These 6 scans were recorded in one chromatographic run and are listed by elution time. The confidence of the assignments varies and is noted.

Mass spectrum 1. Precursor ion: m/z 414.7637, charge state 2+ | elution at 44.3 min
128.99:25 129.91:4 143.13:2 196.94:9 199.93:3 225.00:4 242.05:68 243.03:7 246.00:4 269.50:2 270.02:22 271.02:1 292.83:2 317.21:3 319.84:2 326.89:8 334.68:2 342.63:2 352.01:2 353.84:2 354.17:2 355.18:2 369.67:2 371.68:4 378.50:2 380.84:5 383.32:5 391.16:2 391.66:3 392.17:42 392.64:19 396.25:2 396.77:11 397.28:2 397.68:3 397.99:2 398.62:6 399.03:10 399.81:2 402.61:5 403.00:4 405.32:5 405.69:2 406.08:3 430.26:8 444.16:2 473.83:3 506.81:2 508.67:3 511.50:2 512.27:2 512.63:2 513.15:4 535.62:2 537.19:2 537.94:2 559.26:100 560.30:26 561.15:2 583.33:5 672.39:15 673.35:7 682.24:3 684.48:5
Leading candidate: GVLQ(deam)LAVK (prob. 0.99)
Annotated peaks:
128.99: a2 or y1-H2O
242.05: a3
270.02: b3
317.21: y3
399.03: b4
430.26: y4
559.26: y5
560.30: y5 13C
583.33: b6
672.39: y6
673.35: y6 13C

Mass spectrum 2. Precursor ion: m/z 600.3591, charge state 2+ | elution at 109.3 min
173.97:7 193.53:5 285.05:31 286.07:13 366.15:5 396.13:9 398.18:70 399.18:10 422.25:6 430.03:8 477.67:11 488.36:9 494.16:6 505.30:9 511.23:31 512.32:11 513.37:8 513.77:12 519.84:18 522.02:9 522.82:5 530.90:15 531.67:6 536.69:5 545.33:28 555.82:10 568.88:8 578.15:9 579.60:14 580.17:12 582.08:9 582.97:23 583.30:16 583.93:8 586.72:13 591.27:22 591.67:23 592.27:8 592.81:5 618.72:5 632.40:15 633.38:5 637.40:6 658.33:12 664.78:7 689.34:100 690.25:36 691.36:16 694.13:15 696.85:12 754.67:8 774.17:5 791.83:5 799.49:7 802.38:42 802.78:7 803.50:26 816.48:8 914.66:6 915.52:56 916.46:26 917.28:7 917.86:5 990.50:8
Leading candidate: (cam)-VQLLGSGSILR (prob. 0.85)
Annotated peaks:
285.05: b2
398.18: b3
399.18: b3 13C
488.36: y4
494.16: b4-NH3
511.23: b4
512.32: b4 13C
545.33: y5
591.27: precursor-H2O^2
632.40: y6
633.38: y6 13C
637.40: b6-H2O
689.34: y7
690.25: y7 13C
799.49: b8
802.38: y8
915.52: y9
916.46: y9 13C

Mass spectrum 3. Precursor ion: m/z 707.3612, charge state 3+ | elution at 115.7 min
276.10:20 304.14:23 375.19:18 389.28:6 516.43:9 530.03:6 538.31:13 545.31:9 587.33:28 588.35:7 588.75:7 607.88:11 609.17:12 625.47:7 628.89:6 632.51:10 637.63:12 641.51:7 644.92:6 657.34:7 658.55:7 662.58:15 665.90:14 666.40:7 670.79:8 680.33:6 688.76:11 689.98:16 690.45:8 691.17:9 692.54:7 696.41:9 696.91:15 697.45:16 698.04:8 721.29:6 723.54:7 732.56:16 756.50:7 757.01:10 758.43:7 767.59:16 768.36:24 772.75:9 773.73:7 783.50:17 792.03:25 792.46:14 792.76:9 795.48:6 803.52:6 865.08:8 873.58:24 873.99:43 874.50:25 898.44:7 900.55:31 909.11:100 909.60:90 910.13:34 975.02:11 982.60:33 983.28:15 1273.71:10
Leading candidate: (cam)-VFAYATHPIFSGNAANNLR (prob. 0.90)
Annotated peaks:
276.10: a2
304.14: b2
375.19: b3
516.43: y4
538.31: b4
587.33: y5
588.35: y5 13C
588.75: y11^2
609.17: b5
637.63: y12^2 or b11-H2O^2
665.90: b12-H2O^2
696.91: y13-H2O^2
756.50: y14^2
758.43: b14-H2O^2
767.59: b14^2
792.03: y15^2
873.58: y16^2
898.44: y9-H2O
909.11: y17^2
982.60: y18^2
1273.71: y12

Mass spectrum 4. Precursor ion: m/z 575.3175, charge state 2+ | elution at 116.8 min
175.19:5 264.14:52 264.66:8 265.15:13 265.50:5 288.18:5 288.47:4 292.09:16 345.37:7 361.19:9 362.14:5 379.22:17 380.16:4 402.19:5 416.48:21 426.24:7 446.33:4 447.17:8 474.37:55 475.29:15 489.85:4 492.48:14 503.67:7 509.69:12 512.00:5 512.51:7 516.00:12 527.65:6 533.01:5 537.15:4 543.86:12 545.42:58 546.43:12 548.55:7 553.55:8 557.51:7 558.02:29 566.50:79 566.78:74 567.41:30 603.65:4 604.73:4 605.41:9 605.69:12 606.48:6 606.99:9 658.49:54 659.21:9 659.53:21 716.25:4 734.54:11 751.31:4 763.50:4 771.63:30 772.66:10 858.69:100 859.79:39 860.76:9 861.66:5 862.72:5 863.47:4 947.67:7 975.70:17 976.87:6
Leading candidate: (cam)-AYSLLEQLR (prob. 0.70)
Annotated peaks:
175.19: y1
264.14: a2
288.47: y2
361.19: b3-H2O
379.22: b3
380.16: b3 13C
416.48: y3
474.37: b4-H2O
475.29: b4-H2O 13C
492.48: b4
545.42: y4
546.43: y4 13C
566.50: precursor-H2O^2
605.41: b5
658.49: y5
734.54: b6
771.63: y6
772.66: y6 13C
858.69: y7
859.79: y7 13C
862.72: b7
947.67: a8
975.70: b8
976.87: b8 13C

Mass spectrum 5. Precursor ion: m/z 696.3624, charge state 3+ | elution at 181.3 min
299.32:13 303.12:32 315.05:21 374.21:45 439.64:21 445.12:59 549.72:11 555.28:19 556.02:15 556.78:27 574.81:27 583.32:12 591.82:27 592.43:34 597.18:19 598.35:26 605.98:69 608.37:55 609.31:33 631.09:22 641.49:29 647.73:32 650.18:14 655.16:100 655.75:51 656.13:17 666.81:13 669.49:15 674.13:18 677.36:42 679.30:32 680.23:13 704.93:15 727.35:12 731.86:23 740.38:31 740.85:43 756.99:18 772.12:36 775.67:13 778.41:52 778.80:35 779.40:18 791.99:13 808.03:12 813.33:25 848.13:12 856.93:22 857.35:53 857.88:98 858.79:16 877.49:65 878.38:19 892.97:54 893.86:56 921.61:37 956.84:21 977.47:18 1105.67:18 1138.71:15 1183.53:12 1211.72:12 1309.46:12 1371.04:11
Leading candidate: (cam)-DFNEALVHQVVVAYAAGAR (prob. 0.45)
Annotated peaks:
303.12: y3
374.21: y4
439.64: y9^2
445.12: y5
605.98: b10^2
608.37: y6
655.16: b11^2
679.30: y7
680.23: y7 13C
704.93: b12^2
727.35: y14^2
740.85: b13^2
778.41: y8
857.88: b15^2
877.49: y9
878.38: y9 13C
892.97: b16^2
921.61: b17^2
956.84: b18^2
1309.46: b11

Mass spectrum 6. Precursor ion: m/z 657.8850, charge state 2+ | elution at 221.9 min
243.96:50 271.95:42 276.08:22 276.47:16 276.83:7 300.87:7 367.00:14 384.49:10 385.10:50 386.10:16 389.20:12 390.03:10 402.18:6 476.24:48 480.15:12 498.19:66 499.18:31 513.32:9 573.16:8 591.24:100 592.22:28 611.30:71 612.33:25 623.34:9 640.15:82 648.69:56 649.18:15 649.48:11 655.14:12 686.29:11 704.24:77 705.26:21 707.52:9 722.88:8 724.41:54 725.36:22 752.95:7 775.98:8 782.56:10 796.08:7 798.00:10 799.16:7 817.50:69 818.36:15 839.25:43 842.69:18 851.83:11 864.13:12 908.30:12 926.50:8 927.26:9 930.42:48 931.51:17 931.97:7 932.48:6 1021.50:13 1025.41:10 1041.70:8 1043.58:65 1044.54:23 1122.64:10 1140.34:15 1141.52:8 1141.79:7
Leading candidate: (cam)-DVIILLDSITR (prob. 0.75)
Annotated peaks:
243.96: a2
271.95: b2
276.08: y2
385.10: b3
386.10: b3 13C
389.20: y3
476.24: y4
480.15: b4-H2O
498.19: b4
591.24: y5
592.22: y5 13C
611.30: b5
612.33: b5 13C
648.69: precursor-H2O^2
686.29: y6-H2O
704.24: y6
705.26: y6 13C
724.41: b6
725.36: b6 13C
817.50: y7
818.36: y7 13C
926.50: b8
930.42: y8
931.51: y8 13C
1021.50: b9-H2O
1043.58: y9
1044.54: y9 13C
1122.64: b10-H2O

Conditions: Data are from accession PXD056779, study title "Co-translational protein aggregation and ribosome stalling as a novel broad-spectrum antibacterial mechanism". Derived from Escherichia coli. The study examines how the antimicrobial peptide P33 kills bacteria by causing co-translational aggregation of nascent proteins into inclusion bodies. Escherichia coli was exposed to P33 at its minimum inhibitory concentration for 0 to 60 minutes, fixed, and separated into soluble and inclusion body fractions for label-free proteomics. The sample: material: cells. enzyme=trypsin. Recorded on LTQ Orbitrap Elite. Fragment tolerance: 0.5 m/z.